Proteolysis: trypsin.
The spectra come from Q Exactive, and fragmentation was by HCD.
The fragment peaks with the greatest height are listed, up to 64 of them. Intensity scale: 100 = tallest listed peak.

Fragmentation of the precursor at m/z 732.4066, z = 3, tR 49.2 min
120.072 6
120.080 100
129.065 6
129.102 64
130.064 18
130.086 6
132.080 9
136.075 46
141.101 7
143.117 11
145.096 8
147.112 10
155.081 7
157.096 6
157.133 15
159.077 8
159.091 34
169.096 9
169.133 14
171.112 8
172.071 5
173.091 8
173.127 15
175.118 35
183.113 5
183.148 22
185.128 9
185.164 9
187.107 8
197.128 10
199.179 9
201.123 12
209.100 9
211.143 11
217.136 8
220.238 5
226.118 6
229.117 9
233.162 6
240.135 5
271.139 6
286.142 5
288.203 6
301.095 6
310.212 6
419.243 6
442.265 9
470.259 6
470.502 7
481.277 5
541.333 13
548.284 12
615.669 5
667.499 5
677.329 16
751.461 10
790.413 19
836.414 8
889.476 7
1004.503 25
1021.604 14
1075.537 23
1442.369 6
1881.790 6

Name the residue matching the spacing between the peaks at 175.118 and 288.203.
Observed difference: 113.085. Matching residue: leucine or isoleucine (L/I). Residue mass: 113.084.

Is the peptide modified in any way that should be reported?
Modifications to report: none.

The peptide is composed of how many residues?
Its length is 20 residues.

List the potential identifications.
VKVDVPIVGNVADVLEEMLR (confidence 99%)

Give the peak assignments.
175.118 -> y_1, 211.143 -> b_2-NH3, 271.139 -> internal VGN, 288.203 -> y_2, 310.212 -> b_3-NH3, 419.243 -> y_3, 442.265 -> b_4, 481.277 -> internal PIVGN, 541.333 -> b_5, 548.284 -> y_4, 677.329 -> y_5, 751.461 -> b_7, 790.413 -> y_6, 889.476 -> y_7, 1004.503 -> y_8, 1021.604 -> b_10, 1075.537 -> y_9

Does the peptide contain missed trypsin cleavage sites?
Missed sites: 1, after K2.